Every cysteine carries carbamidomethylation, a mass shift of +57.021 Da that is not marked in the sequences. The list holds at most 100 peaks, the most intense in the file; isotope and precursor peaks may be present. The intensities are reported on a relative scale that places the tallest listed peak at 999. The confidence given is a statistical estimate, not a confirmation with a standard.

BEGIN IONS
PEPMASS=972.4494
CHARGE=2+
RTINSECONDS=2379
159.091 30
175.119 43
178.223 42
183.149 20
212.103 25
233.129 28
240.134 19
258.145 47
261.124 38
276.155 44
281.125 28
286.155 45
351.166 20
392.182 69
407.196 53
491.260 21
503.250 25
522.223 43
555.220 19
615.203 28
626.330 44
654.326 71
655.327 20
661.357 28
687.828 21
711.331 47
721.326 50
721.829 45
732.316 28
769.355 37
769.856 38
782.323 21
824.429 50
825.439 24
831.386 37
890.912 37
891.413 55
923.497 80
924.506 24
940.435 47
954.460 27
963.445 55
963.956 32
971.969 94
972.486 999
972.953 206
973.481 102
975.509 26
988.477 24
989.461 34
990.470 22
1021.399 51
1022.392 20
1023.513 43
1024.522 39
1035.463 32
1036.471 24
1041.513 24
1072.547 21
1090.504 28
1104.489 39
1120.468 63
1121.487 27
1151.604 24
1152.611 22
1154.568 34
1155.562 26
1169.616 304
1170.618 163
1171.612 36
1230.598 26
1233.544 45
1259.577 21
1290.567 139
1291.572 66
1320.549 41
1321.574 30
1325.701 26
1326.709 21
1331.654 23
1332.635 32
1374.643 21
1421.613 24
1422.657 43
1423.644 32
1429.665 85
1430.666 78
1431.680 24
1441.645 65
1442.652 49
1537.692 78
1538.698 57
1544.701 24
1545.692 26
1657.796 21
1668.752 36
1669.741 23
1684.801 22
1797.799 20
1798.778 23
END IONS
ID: YPIEHGIITN[-17.0265]WDDMEK
Certainty: medium
Measured neutral mass: 1942.884 Da
Interpreted peaks: 159.091 imm. W; 233.129 a2; 258.145 y2-H2O; 261.124 b2; 276.155 y2; 407.196 y3; 503.250 b4; 522.223 y4; 654.326 b11²⁺; 721.326 y12²⁺; 721.829 y12²⁺ isotope; 769.355 b13²⁺; 769.856 b13²⁺ isotope; 890.912 y15²⁺; 891.413 y15²⁺ isotope; 923.497 b8; 924.506 b8 isotope; 963.445 precursor-H2O²⁺; 1021.399 y8; 1422.657 b12; 1441.645 y12; 1442.652 y12 isotope; 1537.692 b13; 1538.698 b13 isotope; 1668.752 b14; 1797.799 b15

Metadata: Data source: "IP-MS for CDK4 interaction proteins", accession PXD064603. The sample was sourced from Homo sapiens. The digestion used trypsin. The spectra come from Orbitrap Fusion Lumos, and fragmentation was by HCD.